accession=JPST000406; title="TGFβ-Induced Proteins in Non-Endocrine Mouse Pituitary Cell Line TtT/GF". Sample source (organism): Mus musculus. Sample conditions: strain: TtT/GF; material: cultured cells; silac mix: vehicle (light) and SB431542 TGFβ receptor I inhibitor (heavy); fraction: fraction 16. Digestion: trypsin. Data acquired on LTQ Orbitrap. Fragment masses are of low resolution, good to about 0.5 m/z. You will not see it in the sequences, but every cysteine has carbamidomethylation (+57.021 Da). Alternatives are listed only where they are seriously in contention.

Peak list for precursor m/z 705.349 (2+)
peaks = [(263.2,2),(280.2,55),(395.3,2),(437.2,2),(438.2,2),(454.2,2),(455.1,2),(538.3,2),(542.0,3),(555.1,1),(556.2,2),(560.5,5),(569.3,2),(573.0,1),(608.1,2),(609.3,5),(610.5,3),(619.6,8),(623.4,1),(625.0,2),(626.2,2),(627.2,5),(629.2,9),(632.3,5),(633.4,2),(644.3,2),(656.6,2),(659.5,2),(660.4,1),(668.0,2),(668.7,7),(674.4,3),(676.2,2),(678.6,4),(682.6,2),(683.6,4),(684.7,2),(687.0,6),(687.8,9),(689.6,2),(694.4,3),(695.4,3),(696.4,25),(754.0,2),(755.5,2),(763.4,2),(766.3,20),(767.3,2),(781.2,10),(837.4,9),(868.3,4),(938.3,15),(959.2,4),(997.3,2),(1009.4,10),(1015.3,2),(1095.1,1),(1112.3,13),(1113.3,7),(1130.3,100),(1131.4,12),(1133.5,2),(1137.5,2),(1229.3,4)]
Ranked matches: {"GNTQATAHSFDVR(+6.02)": 0.99}
Modifications: a heavy SILAC label on R13
Protein's organism: Mus musculus
Order not shown by the fragments: G1-Q4
Ion assignments: 280.2 (y2) | 395.3 (y3) | 556.2 (b6-NH3) | 626.2 (b7-H2O) | 627.2 (b7-NH3) | 629.2 (y5) | 696.4 (parent-H2O++) | 766.3 (y6) | 767.3 (y6 M+1) | 781.2 (b8) | 837.4 (y7) | 868.3 (b9) | 938.3 (y8) | 1009.4 (y9) | 1015.3 (b10) | 1112.3 (b11-H2O) | 1130.3 (b11) | 1131.4 (b11 M+1) | 1229.3 (b12)